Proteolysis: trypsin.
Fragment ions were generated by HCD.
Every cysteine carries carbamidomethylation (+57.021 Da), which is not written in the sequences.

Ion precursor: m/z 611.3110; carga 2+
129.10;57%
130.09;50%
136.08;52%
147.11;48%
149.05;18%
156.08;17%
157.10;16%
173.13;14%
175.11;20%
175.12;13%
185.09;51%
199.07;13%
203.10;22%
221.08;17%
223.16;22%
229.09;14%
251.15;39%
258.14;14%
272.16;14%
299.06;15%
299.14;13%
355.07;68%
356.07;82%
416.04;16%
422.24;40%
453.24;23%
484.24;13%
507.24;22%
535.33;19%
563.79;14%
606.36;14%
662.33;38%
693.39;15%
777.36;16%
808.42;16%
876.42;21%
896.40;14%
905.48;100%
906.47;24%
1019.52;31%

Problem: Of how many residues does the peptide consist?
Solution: 11 residues in total.

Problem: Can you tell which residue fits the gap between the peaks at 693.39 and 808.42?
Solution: Gap of 115.03 observed, consistent with residue mass 115.03 for aspartate (D).

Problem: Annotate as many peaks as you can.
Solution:
ion	m/z
y1 +K	147.11
y3 +FQ	422.24
y4 +I	535.33
y5 +A	606.36
y6 +S	693.39
y7 +D	808.42
y8 +P	905.48
y8²⁺	453.24
y9 +N	1019.52
b2 +TT	203.10
y1-H2O	129.10
y1-NH3	130.09
y2-NH3	258.14
b2-H2O	185.09
b3-H2O	299.14
a2	175.11
int SAI	272.16
int PDSAI	484.24

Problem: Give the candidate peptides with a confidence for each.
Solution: TTNPDSAIFQK
ID confidence: 99%
Lower-ranked matches: none close

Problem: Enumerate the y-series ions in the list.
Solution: y1, y3, y4, y5, y6, y7, y8 and y9.

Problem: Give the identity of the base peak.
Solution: At m/z 905.48 the ion is y8, which denotes the last 8 residues (PDSAIFQK), charge 1+.

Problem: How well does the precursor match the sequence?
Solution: theoretical_mz=611.3091; error=+3.1 ppm.

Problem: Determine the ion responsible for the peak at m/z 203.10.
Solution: Peak at m/z 203.10, assigned b2: the first 2 residues (TT), charge 1+.